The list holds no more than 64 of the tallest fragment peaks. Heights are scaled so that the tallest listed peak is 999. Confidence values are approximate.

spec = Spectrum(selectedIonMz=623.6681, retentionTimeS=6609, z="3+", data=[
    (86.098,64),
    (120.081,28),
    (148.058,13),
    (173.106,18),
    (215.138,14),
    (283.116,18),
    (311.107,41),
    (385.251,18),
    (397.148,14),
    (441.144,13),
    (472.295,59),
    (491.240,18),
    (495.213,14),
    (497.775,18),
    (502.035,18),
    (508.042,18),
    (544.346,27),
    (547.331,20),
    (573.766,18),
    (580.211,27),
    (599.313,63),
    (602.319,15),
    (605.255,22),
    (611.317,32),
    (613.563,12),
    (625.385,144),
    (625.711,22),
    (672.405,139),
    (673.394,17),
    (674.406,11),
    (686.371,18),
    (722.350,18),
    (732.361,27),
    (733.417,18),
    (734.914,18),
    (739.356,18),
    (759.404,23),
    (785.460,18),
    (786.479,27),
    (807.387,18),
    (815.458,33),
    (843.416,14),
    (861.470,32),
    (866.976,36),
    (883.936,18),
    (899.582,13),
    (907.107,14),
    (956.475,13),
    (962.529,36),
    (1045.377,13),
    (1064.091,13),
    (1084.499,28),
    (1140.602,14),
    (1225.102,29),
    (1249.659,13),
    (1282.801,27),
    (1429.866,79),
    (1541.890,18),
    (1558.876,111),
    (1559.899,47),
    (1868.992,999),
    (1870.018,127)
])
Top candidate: M[+15.9949]YEFLDRLLSISLPR (prob. 0.99)
PTMs: oxidation on M1; Molecular formula: C85H137N21O24S; Error: -2.2 ppm; Bonds covered: 8 of 14; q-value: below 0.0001; Source protein: Large ribosomal subunit protein uL5 (rplE, Q3K600); Residues: 96-110; Species: Pseudomonas fluorescens; Measured neutral mass: 1867.982 Da
Peak identities: 86.098 (L/I immonium); 120.081 (F immonium); 283.116 (a2+); 311.107 (b2+); 385.251 (y3+); 472.295 (y4+); 599.313 (b9++); 672.405 (y6+); 861.470 (y14++); 1084.499 (b8+); 1282.801 (y11+); 1429.866 (y12+); 1541.890 (y13-NH3+); 1558.876 (y13+); 1868.992 (precursor+)

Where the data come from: Sampled organism(s): Pseudomonas fluorescens. The sample: material: cells; medium: BHI broth; time: 24 h growth; extract: whole-cell lysate, tryptic digest. The peptides come from proteins digested with trypsin. These spectra were measured on TripleTOF 6600.